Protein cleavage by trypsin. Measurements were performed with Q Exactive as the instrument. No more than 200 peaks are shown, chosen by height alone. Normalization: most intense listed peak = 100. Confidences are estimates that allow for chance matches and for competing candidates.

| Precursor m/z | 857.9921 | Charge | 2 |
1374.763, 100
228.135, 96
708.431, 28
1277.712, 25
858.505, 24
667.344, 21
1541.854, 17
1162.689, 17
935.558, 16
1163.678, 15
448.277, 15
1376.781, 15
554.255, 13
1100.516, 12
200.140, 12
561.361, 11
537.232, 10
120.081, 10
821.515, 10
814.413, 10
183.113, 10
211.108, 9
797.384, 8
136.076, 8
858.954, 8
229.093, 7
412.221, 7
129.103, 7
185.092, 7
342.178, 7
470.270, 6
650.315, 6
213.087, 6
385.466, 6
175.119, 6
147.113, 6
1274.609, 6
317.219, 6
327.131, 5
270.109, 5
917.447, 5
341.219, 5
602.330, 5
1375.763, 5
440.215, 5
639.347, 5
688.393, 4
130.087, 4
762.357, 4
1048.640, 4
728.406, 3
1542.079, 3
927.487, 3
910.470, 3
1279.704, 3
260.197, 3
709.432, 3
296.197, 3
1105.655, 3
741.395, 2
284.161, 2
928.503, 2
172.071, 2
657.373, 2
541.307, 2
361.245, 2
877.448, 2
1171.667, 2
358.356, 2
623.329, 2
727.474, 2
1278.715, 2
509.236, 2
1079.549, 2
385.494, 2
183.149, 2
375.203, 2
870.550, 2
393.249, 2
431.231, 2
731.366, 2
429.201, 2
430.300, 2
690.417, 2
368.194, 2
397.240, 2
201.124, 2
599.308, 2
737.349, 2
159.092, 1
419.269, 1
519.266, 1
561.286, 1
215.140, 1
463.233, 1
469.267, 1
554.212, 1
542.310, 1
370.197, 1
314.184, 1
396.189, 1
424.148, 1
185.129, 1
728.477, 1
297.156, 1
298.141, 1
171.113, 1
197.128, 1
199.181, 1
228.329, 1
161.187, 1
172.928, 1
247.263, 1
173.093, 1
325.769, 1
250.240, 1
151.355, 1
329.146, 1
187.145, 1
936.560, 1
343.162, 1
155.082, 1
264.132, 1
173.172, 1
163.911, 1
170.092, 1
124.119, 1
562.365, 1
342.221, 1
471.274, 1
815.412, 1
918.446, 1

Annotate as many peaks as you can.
[(120.08, "imm. F"), (129.10, "y1-H2O"), (130.09, "y1-NH3"), (147.11, "y1"), (171.11, "internal-GL"), (183.11, "internal-IS-H2O"), (185.09, "internal-PD-CO"), (187.15, "internal-TL-CO"), (197.13, "internal-TL-H2O"), (200.14, "a2"), (201.12, "internal-IS"), (211.11, "b2-NH3"), (213.09, "internal-PD"), (215.14, "internal-TL"), (228.14, "b2"), (260.20, "y2"), (270.11, "internal-PDG"), (327.13, "internal-PDGG"), (341.22, "b3"), (342.18, "internal-GGLN"), (342.22, "b3 iso1"), (343.16, "internal-DGGL"), (361.25, "y3"), (375.20, "internal-NIF"), (440.22, "internal-NLPD"), (448.28, "y4"), (554.26, "internal-PDGGLN"), (561.36, "y5"), (562.37, "y5 iso1"), (639.35, "a7"), (650.32, "b7-NH3"), (667.34, "b7"), (690.42, "y6-H2O"), (708.43, "y6"), (709.43, "y6 iso1"), (821.52, "y7"), (877.45, "b9-NH3"), (935.56, "y8"), (936.56, "y8 iso1"), (1048.64, "y9"), (1105.66, "y10"), (1162.69, "y11"), (1277.71, "y12"), (1278.72, "y12 iso1"), (1374.76, "y13"), (1375.76, "y13 iso1")]

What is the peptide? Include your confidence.
INLPDGGLNIFISTLK
Reliability: confident, 99%

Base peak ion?
m/z 1374.763 is labelled y13, which refers to the last 13 residues (PDGGLNIFISTLK), charge 1+.

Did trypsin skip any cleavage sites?
Zero missed sites.